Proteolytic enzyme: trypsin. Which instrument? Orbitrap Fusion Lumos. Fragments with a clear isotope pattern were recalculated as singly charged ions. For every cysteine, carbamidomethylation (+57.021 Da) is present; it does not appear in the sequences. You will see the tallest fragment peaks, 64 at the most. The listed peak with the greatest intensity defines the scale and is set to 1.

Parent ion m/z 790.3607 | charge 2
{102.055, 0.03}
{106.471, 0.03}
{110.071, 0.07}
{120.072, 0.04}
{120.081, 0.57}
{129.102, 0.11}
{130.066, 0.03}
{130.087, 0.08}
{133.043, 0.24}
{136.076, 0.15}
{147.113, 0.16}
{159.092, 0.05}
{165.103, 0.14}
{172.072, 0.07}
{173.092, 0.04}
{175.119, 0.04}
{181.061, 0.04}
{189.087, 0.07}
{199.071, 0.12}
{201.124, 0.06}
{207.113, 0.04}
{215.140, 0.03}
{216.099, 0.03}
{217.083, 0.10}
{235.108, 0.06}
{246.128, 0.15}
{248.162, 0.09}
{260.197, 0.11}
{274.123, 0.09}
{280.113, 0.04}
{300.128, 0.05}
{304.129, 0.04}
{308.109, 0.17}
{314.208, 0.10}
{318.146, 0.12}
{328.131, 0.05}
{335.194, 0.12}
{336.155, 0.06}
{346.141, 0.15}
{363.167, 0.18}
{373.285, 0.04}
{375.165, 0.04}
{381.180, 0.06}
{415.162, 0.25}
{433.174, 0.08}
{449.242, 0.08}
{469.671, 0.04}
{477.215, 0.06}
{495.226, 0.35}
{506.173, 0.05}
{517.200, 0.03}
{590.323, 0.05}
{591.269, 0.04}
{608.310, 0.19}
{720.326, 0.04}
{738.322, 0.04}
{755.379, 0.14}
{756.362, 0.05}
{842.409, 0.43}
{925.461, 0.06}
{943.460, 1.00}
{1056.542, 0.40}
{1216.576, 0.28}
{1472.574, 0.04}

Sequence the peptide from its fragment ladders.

The 2+ precursor ion, m/z 790.3607, has neutral mass 1578.707 Da.

y ions: C-terminus first, starting mass water plus a proton (19.018):
y1 147.113: +128.095 = K
y2 248.162: +101.049 = T
y3 335.194: +87.032 = S
y4 495.226: +160.032 = C(+57.02)
y5 608.310: +113.084 = L/I
y6 755.379: +147.069 = F
y7 842.409: +87.030 = S
y8 943.460: +101.051 = T
y9 1056.542: +113.082 = L/I
y10 1216.576: +160.034 = C(+57.02)
Difference between MH+ and the last y ion: 363.14 = residues left unassigned

Beginning at a proton (1.007), read the b ions from the N-terminus:
b2 217.083: +216.076 = tentatively D + T, or E + S, order unknown
b(n) 738.322: +521.239 = residues left unassigned

From b 217.083, y 1216.576 and the neutral mass: 147.06 = F

So far the sequence reads <216.076>FCLTSFLCSTK, with masses in place of the unread parts. I and L are not distinguished.

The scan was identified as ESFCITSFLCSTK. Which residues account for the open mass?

216.076 Da is ES, whose residues add up to 216.075.
Total: 1578.706 Da calculated, 1578.707 Da from the precursor.

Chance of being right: 0.99
Identified fragments:
147.113,y1
248.162,y2
335.194,y3
495.226,y4
608.310,y5
755.379,y6
842.409,y7
943.460,y8
1056.542,y9
1216.576,y10
217.083,b2
738.322,b6
129.102,y1-18
130.087,y1-17
477.215,y4-18
199.071,b2-18
346.141,b3-18
506.173,b4-18
102.055,a1
189.087,a2
336.155,a3
207.113,SF-28 internal
215.140,IT internal
235.108,SF internal
246.128,CI-28 internal
274.123,CI internal
280.113,FC-28 internal
308.109,FC internal
449.242,ITSF internal
120.081,immonium F
133.043,immonium C(cam)